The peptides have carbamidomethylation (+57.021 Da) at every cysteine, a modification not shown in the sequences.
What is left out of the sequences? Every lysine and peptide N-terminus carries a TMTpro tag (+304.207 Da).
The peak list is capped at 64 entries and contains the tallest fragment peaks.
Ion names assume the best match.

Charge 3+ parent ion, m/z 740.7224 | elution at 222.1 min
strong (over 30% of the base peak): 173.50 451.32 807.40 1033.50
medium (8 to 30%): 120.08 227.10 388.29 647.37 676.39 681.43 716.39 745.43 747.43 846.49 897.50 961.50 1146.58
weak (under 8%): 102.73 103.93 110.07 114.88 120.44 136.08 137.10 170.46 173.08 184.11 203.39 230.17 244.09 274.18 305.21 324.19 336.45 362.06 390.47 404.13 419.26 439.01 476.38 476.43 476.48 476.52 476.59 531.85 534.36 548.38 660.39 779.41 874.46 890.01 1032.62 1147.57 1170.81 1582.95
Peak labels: y1 +K (451.32), y3 +FM[Oxidation] (745.43), y4 +E (874.46), y5 +S (961.50), b1 +N (419.26), b3 +LD (647.37), b4 +C (807.40), b6 +PE (1033.50), b7 +L (1146.58), y2-CH4SO (534.36), y3-CH4SO (681.43), y5-CH4SO (897.50), a4 (779.41), imm F (120.08), tag ion (305.21)
Leading candidate: NLDCPELISEFM[Oxidation]K
ID confidence: 99%
Other possibilities: none close
Monoisotopic mass: 2219.1463 Da | Mass error: -0.4 ppm | Explained intensity: 38% | Protein: Chromobox protein homolog 5 (Cbx5, Q61686) | Order not fixed by the main ion series: L2-D3, P5-E6, F11-M12

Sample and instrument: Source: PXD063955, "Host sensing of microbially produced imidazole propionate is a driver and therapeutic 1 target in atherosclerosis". Sampled organism(s): Mus musculus. Enzymatic digestion was performed using trypsin. For these measurements the instrument was Orbitrap Fusion and fragmentation was done by HCD.